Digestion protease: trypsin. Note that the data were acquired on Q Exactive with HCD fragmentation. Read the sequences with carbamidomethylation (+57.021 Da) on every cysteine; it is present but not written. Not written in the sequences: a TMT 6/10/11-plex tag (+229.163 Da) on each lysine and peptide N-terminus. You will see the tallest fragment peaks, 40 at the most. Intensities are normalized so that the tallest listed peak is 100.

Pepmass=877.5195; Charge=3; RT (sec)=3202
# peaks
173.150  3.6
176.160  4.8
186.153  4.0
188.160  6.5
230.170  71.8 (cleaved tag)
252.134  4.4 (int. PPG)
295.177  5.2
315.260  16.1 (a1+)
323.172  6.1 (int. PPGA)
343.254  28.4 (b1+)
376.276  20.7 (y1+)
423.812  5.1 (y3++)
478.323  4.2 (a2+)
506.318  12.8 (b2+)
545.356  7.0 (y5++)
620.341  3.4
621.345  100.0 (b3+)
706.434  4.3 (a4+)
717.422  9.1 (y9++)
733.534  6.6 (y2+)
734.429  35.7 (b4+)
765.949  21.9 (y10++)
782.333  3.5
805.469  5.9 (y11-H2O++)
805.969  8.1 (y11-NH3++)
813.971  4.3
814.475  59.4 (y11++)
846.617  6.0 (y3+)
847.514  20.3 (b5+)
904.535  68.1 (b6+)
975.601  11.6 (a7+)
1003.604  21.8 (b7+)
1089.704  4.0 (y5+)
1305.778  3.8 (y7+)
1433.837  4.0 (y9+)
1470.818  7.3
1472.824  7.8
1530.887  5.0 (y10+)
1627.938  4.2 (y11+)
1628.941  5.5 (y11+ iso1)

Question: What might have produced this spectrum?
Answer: {"LYDILGVPPGASENELKK": "confident"}

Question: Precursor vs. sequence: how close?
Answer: The mass error is +2.6 ppm, as the calculated m/z is 877.5173.

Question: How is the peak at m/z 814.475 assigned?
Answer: m/z: 814.475 | Ion: y11++ | Description: the last 11 residues (PPGASENELKK), charge 2+